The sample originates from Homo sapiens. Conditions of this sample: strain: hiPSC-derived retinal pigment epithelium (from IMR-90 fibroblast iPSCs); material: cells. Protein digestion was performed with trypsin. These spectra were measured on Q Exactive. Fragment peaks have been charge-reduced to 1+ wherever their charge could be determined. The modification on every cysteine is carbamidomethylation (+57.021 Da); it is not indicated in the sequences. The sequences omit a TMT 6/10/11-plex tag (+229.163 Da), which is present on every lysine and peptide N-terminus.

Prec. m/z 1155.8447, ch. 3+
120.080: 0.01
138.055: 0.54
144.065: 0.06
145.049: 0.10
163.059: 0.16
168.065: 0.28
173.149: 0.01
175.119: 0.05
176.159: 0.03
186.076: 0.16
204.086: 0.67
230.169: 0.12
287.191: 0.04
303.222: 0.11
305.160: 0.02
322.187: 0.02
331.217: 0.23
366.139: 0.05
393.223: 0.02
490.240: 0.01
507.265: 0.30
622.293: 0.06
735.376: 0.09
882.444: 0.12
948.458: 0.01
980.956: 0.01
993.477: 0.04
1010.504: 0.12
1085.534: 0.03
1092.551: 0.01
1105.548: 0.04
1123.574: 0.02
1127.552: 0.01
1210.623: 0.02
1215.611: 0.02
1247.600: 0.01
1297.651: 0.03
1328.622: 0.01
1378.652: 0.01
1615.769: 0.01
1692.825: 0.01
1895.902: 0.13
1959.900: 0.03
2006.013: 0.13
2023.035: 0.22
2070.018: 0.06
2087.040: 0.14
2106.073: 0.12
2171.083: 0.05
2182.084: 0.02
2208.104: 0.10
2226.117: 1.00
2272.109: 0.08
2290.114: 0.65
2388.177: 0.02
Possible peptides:
1) TPM(+15.99)TN(+1378.48)SSIQFLDNAFR: 90%
Mods: oxidation on M3 and an N-glycan of composition HexNAc2Hex6 on N5
Formula: C140[13C]4H230N25[15N]O69S
Share of listed intensity explained: 63%
Bonds covered: 11 of 15
Protein match: N-acetylglucosamine-6-sulfatase (GNS, P15586)
Protein positions: 275-290
Protein's organism: Homo sapiens
Precursor neutral mass: 3464.512 Da
What each peak is: 204.086 is HexNAc oxonium, 2290.114 is Y1, 138.055 is HexNAc fragment oxonium, 507.265 is y4, 168.065 is HexNAc-2H2O oxonium, 331.217 is b1, 186.076 is HexNAc-H2O oxonium, 2087.040 is Y0, 1895.902 is b15-NH3, 230.169 is intact tag, 882.444 is y7, 1010.504 is y8, 303.222 is a1, 735.376 is y6, 622.293 is y5, 144.065 is HexNAc fragment oxonium, 175.119 is y1, 366.139 is HexHexNAc oxonium, 993.477 is y8-NH3, 1297.651 is y11, 305.160 is y2-NH3, 393.223 is y3, 322.187 is y2, 1210.623 is y10, 1692.825 is y15-CH4SO, 490.240 is y4-NH3, 120.080 is F immonium